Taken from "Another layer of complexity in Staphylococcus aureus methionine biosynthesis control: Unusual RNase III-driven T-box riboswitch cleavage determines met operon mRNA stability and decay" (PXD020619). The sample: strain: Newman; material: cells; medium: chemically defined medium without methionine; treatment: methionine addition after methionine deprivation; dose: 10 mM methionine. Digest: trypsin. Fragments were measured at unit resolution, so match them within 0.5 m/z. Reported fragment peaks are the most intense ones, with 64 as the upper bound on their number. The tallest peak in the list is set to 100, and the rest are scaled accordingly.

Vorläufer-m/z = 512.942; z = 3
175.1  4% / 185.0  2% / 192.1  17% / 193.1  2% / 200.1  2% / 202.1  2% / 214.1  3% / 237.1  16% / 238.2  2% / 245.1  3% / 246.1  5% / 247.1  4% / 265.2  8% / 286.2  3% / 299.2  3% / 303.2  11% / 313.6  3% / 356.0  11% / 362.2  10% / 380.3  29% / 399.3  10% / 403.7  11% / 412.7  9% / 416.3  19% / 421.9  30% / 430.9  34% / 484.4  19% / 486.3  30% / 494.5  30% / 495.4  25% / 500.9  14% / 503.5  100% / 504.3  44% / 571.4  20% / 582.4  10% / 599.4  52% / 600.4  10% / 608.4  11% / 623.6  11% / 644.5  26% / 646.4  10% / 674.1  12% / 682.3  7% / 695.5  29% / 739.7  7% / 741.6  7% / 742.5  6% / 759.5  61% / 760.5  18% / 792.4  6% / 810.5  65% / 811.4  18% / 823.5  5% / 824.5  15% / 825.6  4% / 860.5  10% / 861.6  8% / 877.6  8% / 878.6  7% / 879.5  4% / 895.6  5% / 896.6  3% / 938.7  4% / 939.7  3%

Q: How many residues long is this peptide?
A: 14 amino acid residues.

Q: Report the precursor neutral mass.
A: 1535.804 Da, calculated as (m/z − 1.00728) × 3.

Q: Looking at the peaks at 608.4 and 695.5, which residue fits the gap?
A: Spacing 87.1 -> serine (S), residue mass 87.0.

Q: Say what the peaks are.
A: 246.1 y2 +VK | 608.4 y5 +YAQ | 695.5 y6 +S | 810.5 y7 +D | 214.1 b2 +RG | 486.3 b5 +SAN | 599.4 b6 +L | 421.9 b8^2+ +KD | 646.4 b12^2+ | 792.4 y7-H2O | 824.5 b8-H2O | 412.7 b8-H2O^2+ | 571.4 a6 | 582.4 b11^2+ or b6-NH3 | 600.4 b6 isotope | 811.4 y7 isotope | 825.6 b8-H2O isotope

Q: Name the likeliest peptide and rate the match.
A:
1. RGSANLKDSYAQVK (prob. 99%)

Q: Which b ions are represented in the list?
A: b2, b5, b6, b8 and b12.

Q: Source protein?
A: SsrA-binding protein (smpB, A6QF90), residues 42 to 55.